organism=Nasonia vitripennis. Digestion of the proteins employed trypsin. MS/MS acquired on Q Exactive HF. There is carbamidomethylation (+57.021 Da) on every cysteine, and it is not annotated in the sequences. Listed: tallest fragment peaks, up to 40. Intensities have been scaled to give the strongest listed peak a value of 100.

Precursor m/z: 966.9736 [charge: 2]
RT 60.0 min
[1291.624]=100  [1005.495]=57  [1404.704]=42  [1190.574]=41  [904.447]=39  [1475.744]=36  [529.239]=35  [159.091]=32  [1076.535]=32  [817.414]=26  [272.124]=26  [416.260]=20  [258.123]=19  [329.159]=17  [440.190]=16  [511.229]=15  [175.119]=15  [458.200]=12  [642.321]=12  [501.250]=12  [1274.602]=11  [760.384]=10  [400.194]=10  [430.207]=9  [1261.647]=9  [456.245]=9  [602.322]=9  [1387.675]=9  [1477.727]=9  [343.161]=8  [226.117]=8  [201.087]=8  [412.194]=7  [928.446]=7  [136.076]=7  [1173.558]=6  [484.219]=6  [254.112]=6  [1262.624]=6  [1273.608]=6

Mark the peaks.
175.119	y1
416.260	y3
602.322	y5
817.414	y8
904.447	y9
1005.495	y10
1076.535	y11
1190.574	y12
1291.624	y13
1404.704	y14
1475.744	y15
201.087	b2
272.124	b3
458.200	b4
529.239	b5
642.321	b6
928.446	b9
1173.558	b12
1273.608	y13-H2O
1274.602	y13-NH3
1387.675	y14-NH3
254.112	b3-H2O
440.190	b4-H2O
511.229	b5-H2O
430.207	a4
258.123	internal AW
329.159	internal AAW
400.194	internal AAWA
159.091	imm W

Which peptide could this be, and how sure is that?
EAAWAITNATSGGTADQIR
Est. probability: 0.99